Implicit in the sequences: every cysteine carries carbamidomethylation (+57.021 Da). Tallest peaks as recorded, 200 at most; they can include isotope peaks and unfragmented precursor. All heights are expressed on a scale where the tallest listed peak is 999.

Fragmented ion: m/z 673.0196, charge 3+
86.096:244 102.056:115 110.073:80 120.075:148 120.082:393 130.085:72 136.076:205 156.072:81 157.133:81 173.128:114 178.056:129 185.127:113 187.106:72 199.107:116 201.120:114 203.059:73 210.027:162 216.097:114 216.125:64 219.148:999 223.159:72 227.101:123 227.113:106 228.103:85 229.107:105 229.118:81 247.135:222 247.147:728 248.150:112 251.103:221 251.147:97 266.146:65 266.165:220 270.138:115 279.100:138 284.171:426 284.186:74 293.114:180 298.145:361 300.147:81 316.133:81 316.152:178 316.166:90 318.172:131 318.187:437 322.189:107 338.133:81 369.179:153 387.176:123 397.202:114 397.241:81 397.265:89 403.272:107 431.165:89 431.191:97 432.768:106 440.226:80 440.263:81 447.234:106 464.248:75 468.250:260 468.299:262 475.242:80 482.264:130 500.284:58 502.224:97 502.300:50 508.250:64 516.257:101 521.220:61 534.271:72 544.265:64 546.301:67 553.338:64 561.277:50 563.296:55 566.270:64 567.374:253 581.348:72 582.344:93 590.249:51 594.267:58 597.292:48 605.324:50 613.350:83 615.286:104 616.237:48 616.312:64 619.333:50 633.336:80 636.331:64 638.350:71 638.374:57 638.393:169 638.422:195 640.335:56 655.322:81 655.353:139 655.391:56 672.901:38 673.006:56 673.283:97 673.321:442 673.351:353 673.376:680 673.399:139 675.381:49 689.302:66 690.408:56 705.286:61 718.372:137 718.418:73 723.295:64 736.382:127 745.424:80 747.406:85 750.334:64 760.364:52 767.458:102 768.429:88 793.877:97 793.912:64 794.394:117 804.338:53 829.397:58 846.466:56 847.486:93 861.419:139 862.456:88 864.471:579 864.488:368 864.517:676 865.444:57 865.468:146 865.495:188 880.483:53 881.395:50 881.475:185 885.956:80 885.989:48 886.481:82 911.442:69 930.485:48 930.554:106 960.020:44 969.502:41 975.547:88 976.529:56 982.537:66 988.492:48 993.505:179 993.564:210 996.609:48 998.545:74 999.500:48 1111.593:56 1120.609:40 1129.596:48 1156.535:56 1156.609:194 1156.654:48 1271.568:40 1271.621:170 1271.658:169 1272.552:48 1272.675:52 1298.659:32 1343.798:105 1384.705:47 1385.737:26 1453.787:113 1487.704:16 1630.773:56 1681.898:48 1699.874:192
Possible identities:
1. VFAIDSLDYEPEAVAIHK, 99%
Molecular formula: C93H141N21O29; Calculated monoisotopic mass: 2016.0204 Da; Bond coverage: 15 of 17; Neutral mass: 2016.037 Da; Stretches of unproven order: V1-F2, H17-K18
Explained peaks: 219.148 a2, 247.147 b2, 318.187 b3, 284.171 y2, 120.082 imm F, 864.488 y8, 298.145 PEA internal, 468.299 y4, 468.250 PEAVA internal, 567.374 y5, 86.096 imm L/I, 251.103 DY-CO internal, 266.165 y2-H2O, 993.564 y9, 136.076 imm Y, 1156.609 y10, 1699.874 y15, 293.114 YE internal, 316.152 IDS internal, 1271.621 y11, 638.393 y6, 861.419 b8, 279.100 DY internal, 736.382 y13 2+, 227.101 EP internal, 199.107 EP-CO internal, 102.056 imm E, 185.127 AI internal, 1453.787 y13-H2O, 248.150 b2 isotope, 322.189 AIH internal, 447.234 FAID internal, 432.768 y8 2+, 767.458 y7, 793.877 y14 2+, 847.486 y8-NH3, 397.265 y3, 975.547 y9-H2O, 157.133 AI-CO internal, 229.118 ID internal, 633.336 b6, 110.073 imm H, 885.956 y16 2+, 284.186 y5 2+, 130.085 y1-NH3, 546.301 b5, 636.331 y11 2+, 846.466 y8-H2O, 976.529 y9-NH3, 1681.898 y15-H2O, 1384.705 y12

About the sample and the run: The sample under study is from Xenopus laevis. The peptides result from digestion with trypsin.